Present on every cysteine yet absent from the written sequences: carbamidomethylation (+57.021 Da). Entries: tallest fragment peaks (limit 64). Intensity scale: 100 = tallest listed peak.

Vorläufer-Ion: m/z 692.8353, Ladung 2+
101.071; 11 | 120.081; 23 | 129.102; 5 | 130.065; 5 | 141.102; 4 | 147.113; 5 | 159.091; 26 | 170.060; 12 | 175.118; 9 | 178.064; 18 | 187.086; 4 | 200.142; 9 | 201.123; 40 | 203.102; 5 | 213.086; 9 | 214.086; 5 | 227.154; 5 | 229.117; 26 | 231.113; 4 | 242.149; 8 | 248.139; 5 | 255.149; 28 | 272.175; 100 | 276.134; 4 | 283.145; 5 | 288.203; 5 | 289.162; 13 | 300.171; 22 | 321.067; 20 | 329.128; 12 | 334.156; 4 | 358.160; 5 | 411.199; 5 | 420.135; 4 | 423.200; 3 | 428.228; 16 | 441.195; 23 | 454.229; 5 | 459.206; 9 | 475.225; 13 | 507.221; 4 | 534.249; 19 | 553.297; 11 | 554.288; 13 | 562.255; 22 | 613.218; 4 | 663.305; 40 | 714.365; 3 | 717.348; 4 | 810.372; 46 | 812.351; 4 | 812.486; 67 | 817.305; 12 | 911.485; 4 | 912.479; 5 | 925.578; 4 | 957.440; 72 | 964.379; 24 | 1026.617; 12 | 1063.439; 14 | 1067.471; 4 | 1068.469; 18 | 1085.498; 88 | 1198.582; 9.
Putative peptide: WIQFFTSGENR 99%
Modifications: none; Formula: C64H89N17O18; Calculated monoisotopic mass: 1383.6571 Da; Share of listed intensity explained: 55%; Bond coverage: 9 of 10; Protein match: Protein HID1 (NEZAVI_LOCUS13867, A0A9P0HPY5); Protein positions: 228-238; Species: Nezara viridula; Stretches of unproven order: G8-E9
Peak labels: 175.118 = y1+; 289.162 = y2+; 475.225 = y4+; 562.255 = y5+; 663.305 = y6+; 810.372 = y7+; 957.440 = y8+; 1085.498 = y9+; 1198.582 = y10+; 300.171 = b2+; 428.228 = b3+; 1068.469 = y9-NH3+; 534.249 = y9-H2O++; 411.199 = b3-NH3+; 272.175 = a2+; 242.149 = int IQ; 248.139 = int QF-CO; 276.134 = int QF; 423.200 = int QFF; 101.071 = imm(Q); 120.081 = imm(F); 159.091 = imm(W)

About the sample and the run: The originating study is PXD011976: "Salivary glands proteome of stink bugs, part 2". Sample species: Nezara viridula. Experimental condition: material: salivary glands; sex and stage: mature female; extract: soluble protein extract, trypsin digest. Cleaved with trypsin. Recorded on Q Exactive Plus.